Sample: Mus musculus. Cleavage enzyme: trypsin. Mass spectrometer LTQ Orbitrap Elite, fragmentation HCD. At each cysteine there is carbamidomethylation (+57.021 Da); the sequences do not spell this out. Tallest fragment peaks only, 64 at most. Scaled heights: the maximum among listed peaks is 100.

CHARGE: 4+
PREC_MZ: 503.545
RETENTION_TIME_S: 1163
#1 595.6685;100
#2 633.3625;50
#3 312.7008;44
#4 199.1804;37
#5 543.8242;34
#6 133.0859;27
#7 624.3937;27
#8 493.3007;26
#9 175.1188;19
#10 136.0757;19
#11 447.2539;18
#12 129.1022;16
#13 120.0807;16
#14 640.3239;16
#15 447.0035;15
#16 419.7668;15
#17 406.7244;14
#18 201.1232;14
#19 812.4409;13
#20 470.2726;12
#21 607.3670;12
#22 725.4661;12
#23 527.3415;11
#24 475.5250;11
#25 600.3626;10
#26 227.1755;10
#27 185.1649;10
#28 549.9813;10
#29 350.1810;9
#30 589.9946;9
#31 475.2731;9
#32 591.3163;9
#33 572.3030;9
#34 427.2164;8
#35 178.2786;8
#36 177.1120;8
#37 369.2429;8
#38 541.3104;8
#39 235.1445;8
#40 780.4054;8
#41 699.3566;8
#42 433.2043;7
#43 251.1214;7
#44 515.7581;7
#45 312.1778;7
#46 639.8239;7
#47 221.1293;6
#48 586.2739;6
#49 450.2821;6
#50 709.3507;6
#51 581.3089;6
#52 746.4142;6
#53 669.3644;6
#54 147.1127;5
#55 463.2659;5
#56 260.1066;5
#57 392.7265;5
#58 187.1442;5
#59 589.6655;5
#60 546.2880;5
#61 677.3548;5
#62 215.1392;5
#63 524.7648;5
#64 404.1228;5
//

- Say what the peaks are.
  * 120.0807 = imm. F
* 136.0757 = imm. Y
* 175.1188 = y1
* 187.1442 = int IT-CO
* 199.1804 = a2
* 215.1392 = int IT
* 227.1755 = b2
* 312.7008 = y5^2
* 369.2429 = y6^2
* 406.7244 = b6^2
* 419.7668 = y7^2
* 447.0035 = y14^4
* 447.2539 = y14^4+i
* 450.2821 = int PPVR
* 463.2659 = b7^2
* 475.2731 = y15^4
* 475.5250 = y15^4+i
* 493.3007 = y8^2
* 527.3415 = y4
* 543.8242 = y9^2
* 549.9813 = y13^3
* 586.2739 = int HRYE
* 595.6685 = y14^3
* 600.3626 = y10^2
* 607.3670 = y5-NH3
* 624.3937 = y5
* 633.3625 = y15^3
* 746.4142 = y12^2
* 812.4409 = b6

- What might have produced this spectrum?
  1. ILHRYEITFTLPPVRR (prob. 99%)